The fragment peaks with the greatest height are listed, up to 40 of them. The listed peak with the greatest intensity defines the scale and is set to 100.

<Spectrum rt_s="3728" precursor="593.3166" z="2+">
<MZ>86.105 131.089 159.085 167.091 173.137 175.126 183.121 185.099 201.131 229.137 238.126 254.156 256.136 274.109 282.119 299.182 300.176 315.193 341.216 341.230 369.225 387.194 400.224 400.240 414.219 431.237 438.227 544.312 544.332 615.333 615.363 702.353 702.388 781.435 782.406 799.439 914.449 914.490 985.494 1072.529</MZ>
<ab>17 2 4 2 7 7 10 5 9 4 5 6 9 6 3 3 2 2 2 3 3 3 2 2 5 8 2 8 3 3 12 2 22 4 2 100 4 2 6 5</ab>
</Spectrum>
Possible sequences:
* LSADPSAINAAR (prob. 0.99)
Calculated mass: 1184.6149 Da
Precursor mass error: +3.1 ppm
Intensity explained: 56%
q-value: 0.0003
Order not shown by the fragments: A3-D4, N9-R12
Annotation:
799.44 → y8
702.39 → y7
615.36 → y6
544.31 → y5
431.24 → y4
985.49 → y10
1072.53 → y11
781.44 → y8-H2O
299.18 → y3-H2O
387.19 → b4
400.22 → y8 2+
782.41 → y8-NH3

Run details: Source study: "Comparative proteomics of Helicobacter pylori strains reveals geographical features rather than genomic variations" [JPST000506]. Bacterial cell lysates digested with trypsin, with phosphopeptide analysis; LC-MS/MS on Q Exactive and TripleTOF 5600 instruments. Experimental condition: organism: Helicobacter pylori. Digest: trypsin.